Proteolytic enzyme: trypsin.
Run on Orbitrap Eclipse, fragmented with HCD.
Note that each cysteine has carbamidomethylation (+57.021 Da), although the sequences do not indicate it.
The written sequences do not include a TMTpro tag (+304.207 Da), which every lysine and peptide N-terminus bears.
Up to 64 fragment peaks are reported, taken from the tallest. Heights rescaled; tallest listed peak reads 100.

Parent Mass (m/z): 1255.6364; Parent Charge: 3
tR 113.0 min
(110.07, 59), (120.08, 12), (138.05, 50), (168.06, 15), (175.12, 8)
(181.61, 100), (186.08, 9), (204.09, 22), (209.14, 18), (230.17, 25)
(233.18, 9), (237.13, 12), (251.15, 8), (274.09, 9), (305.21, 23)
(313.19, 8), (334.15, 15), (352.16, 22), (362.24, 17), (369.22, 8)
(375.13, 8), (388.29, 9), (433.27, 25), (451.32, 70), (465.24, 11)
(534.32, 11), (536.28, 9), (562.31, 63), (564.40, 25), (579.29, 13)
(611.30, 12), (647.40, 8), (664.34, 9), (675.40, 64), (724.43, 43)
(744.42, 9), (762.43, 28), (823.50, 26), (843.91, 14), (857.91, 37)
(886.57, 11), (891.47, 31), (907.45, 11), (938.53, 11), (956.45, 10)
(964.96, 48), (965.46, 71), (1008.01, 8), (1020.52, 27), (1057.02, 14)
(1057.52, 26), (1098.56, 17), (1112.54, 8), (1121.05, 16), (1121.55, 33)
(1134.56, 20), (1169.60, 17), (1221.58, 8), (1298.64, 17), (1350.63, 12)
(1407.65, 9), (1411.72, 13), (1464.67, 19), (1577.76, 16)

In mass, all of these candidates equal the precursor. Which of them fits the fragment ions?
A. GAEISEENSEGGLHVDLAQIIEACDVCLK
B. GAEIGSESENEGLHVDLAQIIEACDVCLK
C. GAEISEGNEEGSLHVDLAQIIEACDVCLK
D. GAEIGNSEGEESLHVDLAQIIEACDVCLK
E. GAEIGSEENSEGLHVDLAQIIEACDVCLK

Select A (GAEISEENSEGGLHVDLAQIIEACDVCLK). Match counts for b and y ions: 27 for A, 21 for B, 22 for C, 20 for D and 21 for E.

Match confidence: high, 99%
Interpreted peaks: 110.07 -> immonium H; 209.14 -> int. HV-CO; 237.13 -> int. HV; 251.15 -> int. LH; 305.21 -> intact tag; 313.19 -> int. LAQ; 352.16 -> int. HVD; 362.24 -> b1; 375.13 -> int. CDV; 433.27 -> b2; 451.32 -> y1; 465.24 -> int. LHVD; 534.32 -> a3; 562.31 -> b3; 564.40 -> y2; 647.40 -> a4; 675.40 -> b4; 724.43 -> y3; 744.42 -> b5-H2O; 762.43 -> b5; 823.50 -> y4; 857.91 -> b14 2+; 891.47 -> b6; 907.45 -> b15 2+; 938.53 -> y5; 956.45 -> b16-NH3 2+; 964.96 -> b16 2+; 965.46 -> b16 2+ 13C; 1020.52 -> b7; 1057.02 -> b18 2+; 1057.52 -> b18 2+ 13C; 1098.56 -> y6; 1112.54 -> b19-NH3 2+; 1121.05 -> b19 2+; 1121.55 -> b19 2+ 13C; 1134.56 -> b8; 1169.60 -> y7; 1221.58 -> b9; 1298.64 -> y8; 1350.63 -> b10; 1407.65 -> b11; 1411.72 -> y9; 1464.67 -> b12; 1577.76 -> b13